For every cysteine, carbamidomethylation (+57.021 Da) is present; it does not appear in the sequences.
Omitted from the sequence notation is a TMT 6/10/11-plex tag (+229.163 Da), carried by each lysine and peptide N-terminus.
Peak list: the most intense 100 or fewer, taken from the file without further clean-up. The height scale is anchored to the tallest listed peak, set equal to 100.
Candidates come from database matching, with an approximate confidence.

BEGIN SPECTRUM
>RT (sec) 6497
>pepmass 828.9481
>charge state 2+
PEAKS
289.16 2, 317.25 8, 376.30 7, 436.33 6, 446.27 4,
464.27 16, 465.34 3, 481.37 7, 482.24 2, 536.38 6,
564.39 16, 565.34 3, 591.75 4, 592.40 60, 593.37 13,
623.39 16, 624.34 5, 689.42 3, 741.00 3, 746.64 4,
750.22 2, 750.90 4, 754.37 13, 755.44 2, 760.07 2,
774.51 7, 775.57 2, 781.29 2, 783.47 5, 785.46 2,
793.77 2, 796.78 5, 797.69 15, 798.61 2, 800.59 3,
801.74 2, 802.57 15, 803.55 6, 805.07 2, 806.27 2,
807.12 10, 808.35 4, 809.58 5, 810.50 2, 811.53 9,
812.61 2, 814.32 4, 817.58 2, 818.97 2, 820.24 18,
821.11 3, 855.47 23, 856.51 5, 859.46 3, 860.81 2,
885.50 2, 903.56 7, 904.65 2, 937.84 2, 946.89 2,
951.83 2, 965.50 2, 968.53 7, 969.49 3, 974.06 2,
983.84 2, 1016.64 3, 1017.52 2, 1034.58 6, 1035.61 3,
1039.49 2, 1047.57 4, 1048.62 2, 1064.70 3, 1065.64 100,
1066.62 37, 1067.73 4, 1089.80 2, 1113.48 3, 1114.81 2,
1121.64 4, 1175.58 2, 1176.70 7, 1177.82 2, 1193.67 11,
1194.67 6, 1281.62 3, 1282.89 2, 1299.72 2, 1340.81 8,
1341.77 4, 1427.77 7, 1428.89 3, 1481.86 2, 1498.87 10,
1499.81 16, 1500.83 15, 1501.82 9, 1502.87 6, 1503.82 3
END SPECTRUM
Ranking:
1) SFQPITMSCK - 99%
PTMs: only the fixed ones | Chemical formula: C67[13C]8H123N15[15N]2O20S2 | Calculated mass: 1655.8781 Da | Error: +2.2 ppm | Matched intensity: 67% | Cleavages seen: 9 of 9 | Protein: YEATS domain-containing protein 2 (YEATS2, Q9ULM3) | Position in protein: 451-460 | Species: Homo sapiens
Ion assignments: 317.25 b1, 376.30 y1, 436.33 a2, 446.27 b2-H2O, 464.27 b2, 465.34 b2 iso1, 536.38 y2, 564.39 a3, 592.40 b3, 593.37 b3 iso1, 623.39 y3, 624.34 y3 iso1, 689.42 b4, 754.37 y4, 755.44 y4 iso1, 774.51 a5, 785.46 b5-NH3, 802.57 b5, 803.55 b5 iso1, 820.24 prec-H2O++, 855.47 y5, 856.51 y5 iso1, 885.50 b6-H2O, 903.56 b6, 904.65 b6 iso1, 968.53 y6, 969.49 y6 iso1, 1016.64 b7-H2O, 1034.58 b7, 1035.61 b7 iso1, 1047.57 y7-H2O, 1065.64 y7, 1066.62 y7 iso1, 1121.64 b8, 1176.70 y8-NH3, 1177.82 y8-NH3 iso1, 1193.67 y8, 1194.67 y8 iso1, 1281.62 b9, 1340.81 y9, 1341.77 y9 iso1

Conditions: The sample under study is from Homo sapiens. Protease for the digest: trypsin. Tandem mass spectra were obtained on Orbitrap Fusion by means of CID fragmentation. Fragment tolerance: 0.5 m/z.